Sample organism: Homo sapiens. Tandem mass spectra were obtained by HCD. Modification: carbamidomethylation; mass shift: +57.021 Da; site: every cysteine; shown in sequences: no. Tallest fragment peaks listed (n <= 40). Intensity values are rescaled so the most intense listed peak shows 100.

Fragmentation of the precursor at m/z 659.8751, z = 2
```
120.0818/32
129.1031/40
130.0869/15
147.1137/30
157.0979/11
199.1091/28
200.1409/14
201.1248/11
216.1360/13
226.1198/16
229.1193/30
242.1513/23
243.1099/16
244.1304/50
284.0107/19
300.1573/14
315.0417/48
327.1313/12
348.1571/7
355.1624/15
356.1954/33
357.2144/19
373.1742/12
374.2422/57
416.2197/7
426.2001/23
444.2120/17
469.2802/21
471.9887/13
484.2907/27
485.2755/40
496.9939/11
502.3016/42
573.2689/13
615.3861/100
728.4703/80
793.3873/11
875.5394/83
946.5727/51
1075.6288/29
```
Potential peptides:
#1 SGVEAFIIQNIK [very high]
Formula: C60H99N15O18
Calculated monoisotopic mass: 1317.7293 Da
Precursor mass error: +4.8 ppm
Explained intensity: 86%
Bonds covered: 8 of 11
Protein match: Glomulin (GLMN, Q92990)
Taxon: Homo sapiens
Order taken from the database: S1-V3, N10-I11
What each peak is: 147.1137: y1; 374.2422: y3; 502.3016: y4; 615.3861: y5; 728.4703: y6; 875.5394: y7; 946.5727: y8; 1075.6288: y9; 244.1304: b3; 373.1742: b4; 444.2120: b5; 129.1031: y1-18; 130.0869: y1-17; 357.2144: y3-17; 484.2907: y4-18; 485.2755: y4-17; 226.1198: b3-18; 355.1624: b4-18; 426.2001: b5-18; 573.2689: b6-18; 216.1360: a3; 416.2197: a5; 157.0979: int(GV); 201.1248: int(VE-28); 229.1193: int(VE); 242.1513: int(IQ); 243.1099: int(QN); 300.1573: int(VEA); 348.1571: int(EAF); 356.1954: int(IQN); 469.2802: int(IIQN); 120.0818: immonium F